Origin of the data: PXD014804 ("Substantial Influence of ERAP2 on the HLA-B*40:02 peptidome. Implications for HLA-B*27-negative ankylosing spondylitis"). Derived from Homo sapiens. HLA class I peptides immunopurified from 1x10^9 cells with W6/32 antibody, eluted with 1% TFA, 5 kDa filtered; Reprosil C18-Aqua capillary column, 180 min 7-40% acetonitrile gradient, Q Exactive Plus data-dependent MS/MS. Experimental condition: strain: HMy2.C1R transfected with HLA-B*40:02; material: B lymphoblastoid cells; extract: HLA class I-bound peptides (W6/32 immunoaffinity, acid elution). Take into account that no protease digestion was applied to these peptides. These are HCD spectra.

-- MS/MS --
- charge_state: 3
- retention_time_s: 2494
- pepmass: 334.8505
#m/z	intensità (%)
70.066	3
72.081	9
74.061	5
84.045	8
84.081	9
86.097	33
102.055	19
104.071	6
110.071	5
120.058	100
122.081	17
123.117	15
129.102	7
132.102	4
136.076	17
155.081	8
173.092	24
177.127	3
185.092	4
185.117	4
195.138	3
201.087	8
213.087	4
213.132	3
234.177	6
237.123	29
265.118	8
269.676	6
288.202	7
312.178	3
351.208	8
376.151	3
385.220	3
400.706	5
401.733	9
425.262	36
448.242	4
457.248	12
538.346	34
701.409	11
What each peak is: 425.262 is y3, 538.346 is y4, 86.097 is imm. L/I, 237.123 is internal TY-28, 173.092 is a2, 102.055 is imm. E, 136.076 is imm. Y, 457.248 is y7-18^2, 701.409 is y5, 401.733 is y6^2, 265.118 is internal TY, 201.087 is b2, 84.045 is imm. E-18, 351.208 is y5^2, 288.202 is y2, 269.676 is y4^2, 110.071 is imm. H, 74.061 is imm. T, 132.102 is y1, 213.132 is y3^2
Sequence: AETYLHRI - 0.99
Formula: C45H71N13O13 | Calculated mass: 1001.5294 Da | Precursor mass error: +0.2 ppm | Matched intensity: 57% | Bonds covered: 6 of 7 | Protein's organism: Homo sapiens | Neutral mass: 1001.530 Da | Order taken from the database: A1-E2